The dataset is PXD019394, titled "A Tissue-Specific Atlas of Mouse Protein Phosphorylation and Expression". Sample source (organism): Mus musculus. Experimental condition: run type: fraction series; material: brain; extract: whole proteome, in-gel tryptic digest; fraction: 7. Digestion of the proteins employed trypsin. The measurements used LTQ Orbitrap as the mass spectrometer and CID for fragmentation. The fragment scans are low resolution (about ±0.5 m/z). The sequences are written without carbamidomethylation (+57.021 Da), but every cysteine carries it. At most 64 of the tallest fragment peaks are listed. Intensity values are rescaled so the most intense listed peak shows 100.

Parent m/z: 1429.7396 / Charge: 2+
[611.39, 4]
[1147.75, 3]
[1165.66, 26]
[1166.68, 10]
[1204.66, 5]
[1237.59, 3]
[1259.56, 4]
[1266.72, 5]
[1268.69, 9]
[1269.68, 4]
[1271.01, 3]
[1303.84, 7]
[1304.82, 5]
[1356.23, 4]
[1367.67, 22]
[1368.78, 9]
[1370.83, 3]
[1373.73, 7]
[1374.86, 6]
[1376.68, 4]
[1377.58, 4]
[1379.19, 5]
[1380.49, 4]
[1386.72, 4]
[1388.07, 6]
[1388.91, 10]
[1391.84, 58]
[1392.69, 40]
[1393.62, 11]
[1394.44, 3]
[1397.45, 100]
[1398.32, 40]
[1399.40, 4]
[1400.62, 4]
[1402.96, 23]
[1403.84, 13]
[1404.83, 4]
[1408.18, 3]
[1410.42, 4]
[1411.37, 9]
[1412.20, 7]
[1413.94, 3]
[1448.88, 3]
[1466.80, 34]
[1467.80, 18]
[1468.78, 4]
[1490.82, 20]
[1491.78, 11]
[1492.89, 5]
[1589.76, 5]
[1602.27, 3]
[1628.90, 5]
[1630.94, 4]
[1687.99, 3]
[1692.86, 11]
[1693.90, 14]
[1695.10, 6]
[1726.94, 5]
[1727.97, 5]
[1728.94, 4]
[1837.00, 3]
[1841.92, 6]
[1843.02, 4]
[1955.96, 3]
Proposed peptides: {"AALAGGTTM[+15.9949]IIDHVVPEPGSSLLTSFEK picked at isotope +1": "90%"}
Mods: oxidation on M9 | Elemental formula: C126H205N31O42S | Share of listed intensity explained: 47% | Backbone bonds with an ion: 8 of 27 | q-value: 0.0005 | Neutral mass: 2857.465 Da (M+1 peak) | Order taken from the database: A1-G5, G6-I11, P16-E17, P18-L23, T24-K28
Matched peaks: 611.39 (y5), 1165.66 (y11), 1166.68 (y11 isotope), 1237.59 (y23++), 1268.69 (b13), 1269.68 (b13 isotope), 1367.67 (b14), 1368.78 (b14 isotope), 1373.73 (y13-H2O), 1374.86 (y13-H2O isotope), 1391.84 (y13), 1392.69 (y13 isotope), 1448.88 (b15-H2O), 1466.80 (b15), 1467.80 (b15 isotope), 1490.82 (y14), 1491.78 (y14 isotope), 1589.76 (y15), 1692.86 (b17), 1726.94 (y16), 1727.97 (y16 isotope), 1841.92 (y17), 1843.02 (y17 isotope)